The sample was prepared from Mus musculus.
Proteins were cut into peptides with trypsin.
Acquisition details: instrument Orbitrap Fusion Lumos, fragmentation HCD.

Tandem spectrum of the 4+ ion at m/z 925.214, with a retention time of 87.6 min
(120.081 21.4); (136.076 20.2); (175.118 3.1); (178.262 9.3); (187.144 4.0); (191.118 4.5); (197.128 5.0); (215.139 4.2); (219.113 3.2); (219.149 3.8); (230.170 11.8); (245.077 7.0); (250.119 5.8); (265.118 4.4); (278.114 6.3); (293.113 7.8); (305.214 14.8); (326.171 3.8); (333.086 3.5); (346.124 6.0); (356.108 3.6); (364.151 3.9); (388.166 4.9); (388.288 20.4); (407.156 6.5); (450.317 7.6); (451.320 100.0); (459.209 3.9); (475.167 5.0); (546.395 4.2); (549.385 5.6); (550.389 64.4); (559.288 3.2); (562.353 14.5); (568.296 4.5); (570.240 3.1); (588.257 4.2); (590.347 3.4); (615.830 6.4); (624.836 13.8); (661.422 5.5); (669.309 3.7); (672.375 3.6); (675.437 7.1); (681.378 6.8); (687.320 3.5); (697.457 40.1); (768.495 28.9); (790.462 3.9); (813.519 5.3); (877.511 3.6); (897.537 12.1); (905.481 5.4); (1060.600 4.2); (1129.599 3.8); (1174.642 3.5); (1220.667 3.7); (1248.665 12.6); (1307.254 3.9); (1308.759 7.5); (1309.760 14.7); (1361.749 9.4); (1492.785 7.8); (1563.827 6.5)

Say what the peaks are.
120.081 Imm-F, 136.076 Imm-Y, 187.144 a2, 191.118 int. AF-CO, 197.128 b2-H2O, 215.139 b2, 219.113 int. AF, 245.077 int. ED, 250.119 int. NY-CO, 265.118 int. YE-CO, 278.114 int. NY, 293.113 int. YE, 305.214 tag ion, 326.171 b3-H2O, 346.124 int. TED, 364.151 int. YEA, 388.166 int. C[Carbamidomethyl]IN, 407.156 int. NYE, 451.320 y1, 459.209 b4, 475.167 int. TEDE, 546.395 int. K[TMTpro]L, 550.389 y2, 562.353 int. EK[TMTpro], 570.240 b5-H2O, 588.257 b5, 615.830 b8-H2O^2+, 624.836 b8^2+, 661.422 int. VEK[TMTpro], 669.309 b6-H2O, 672.375 b9-H2O^2+, 675.437 int. EK[TMTpro]L, 681.378 b9^2+, 687.320 b6, 697.457 y3, 768.495 y4, 790.462 int. EVEK[TMTpro], 897.537 y5, 1060.600 y6, 1174.642 y7, 1220.667 a8, 1248.665 b8, 1361.749 b9, 1492.785 b10, 1563.827 b11

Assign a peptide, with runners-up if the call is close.
LTEDEVEK[TMTpro]LMAGQEDSNGC[Carbamidomethyl]INYEAFVK[TMTpro], probability 99%

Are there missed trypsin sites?
Count: 1. Location: after K8.

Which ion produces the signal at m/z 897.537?
The identity of the m/z 897.537 peak is y5: the last 5 residues (EAFVK), charge 1+.

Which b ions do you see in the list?
b2, b4, b5, b6, b8, b9, b10 and b11.

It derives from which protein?
Myosin light chain 3 (Myl3, P09542), residues 173 to 199.